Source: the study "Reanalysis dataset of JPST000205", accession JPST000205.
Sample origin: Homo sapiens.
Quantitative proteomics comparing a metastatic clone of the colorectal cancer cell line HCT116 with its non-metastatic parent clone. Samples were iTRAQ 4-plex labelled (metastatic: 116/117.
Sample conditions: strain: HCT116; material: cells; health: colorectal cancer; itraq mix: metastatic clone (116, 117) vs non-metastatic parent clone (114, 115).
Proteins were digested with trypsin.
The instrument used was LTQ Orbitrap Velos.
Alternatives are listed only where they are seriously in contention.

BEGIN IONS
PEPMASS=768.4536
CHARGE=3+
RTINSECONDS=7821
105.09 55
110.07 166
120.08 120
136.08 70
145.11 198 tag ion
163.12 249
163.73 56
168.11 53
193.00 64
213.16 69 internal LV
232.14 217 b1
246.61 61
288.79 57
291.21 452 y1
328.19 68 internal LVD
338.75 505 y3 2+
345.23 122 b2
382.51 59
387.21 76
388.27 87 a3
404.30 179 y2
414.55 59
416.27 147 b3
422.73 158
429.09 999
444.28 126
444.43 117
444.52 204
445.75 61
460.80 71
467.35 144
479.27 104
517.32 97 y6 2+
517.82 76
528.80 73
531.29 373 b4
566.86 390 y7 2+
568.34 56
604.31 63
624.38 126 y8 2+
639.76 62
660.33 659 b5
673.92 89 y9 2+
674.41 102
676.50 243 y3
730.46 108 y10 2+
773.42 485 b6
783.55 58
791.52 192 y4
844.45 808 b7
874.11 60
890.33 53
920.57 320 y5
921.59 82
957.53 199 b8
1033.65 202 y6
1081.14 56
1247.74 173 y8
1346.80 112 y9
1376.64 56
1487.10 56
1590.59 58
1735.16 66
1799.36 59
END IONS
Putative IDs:
1. [iTRAQ4plex]-SLADELALVDVLEDK[iTRAQ4plex]LK[iTRAQ4plex], 0.99
Formula: C95[13C]9H179N22[15N]3O32
Monoisotopic mass: 2302.3361 Da
Mass error: +1.2 ppm
Explained intensity: 61%
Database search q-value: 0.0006
Observed mass: 2302.339 Da